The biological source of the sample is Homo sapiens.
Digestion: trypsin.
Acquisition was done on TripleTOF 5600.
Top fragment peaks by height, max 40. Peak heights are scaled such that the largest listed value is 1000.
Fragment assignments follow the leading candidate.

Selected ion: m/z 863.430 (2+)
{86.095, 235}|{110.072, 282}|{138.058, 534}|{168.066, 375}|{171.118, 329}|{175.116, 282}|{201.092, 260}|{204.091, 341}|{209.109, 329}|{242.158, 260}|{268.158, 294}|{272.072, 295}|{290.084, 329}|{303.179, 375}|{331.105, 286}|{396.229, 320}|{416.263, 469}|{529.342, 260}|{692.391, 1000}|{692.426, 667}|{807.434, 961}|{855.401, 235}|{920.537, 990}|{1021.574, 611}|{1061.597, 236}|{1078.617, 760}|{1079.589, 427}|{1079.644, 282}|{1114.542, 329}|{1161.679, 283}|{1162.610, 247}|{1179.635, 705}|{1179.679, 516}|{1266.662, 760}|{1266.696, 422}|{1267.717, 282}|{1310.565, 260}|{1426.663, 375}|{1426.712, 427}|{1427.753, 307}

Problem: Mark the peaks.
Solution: 175.116: y1 | 303.179: y2 | 416.263: y3 | 529.342: y4 | 807.434: y6 | 920.537: y7 | 1021.574: y8 | 1179.635: y10 | 1266.662: y11 | 1426.712: y12 | 1162.610: y10-NH3 | 86.095: Imm-L/I

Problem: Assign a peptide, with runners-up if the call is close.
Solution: {"VAEC[Carbamidomethyl]STGTLDYILQR": "firm"}